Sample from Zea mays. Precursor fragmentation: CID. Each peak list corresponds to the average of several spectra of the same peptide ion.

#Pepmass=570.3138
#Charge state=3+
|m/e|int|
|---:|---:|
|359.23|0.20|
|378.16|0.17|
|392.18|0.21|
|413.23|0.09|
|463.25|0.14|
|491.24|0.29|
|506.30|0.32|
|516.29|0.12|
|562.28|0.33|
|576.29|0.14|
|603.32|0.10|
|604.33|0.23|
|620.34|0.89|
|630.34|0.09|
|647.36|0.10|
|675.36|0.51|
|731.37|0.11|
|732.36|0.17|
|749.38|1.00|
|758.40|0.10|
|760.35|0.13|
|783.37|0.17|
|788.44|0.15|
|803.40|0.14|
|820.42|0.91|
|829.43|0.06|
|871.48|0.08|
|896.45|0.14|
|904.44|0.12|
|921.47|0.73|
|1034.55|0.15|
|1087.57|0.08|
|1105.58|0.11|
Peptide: LDYVLALTAENFLAR 0.99
Explained intensity: 83%
Backbone bonds with an ion: 10 of 14
Fragment annotation:
mz,ion
749.38,y6
820.42,y7
620.34,y5
921.47,y8
675.36,b6
506.30,y4
491.24,b4
604.33,b5
392.18,b3
359.23,y3
732.36,y6-NH3
378.16,int. DYV
1034.55,y9
788.44,b7
803.40,y7-NH3
463.25,a4
904.44,y8-NH3
1105.58,y10
731.37,y6-H2O
603.32,y5-NH3
647.36,a6
871.48,b8-H2O
1087.57,y10-H2O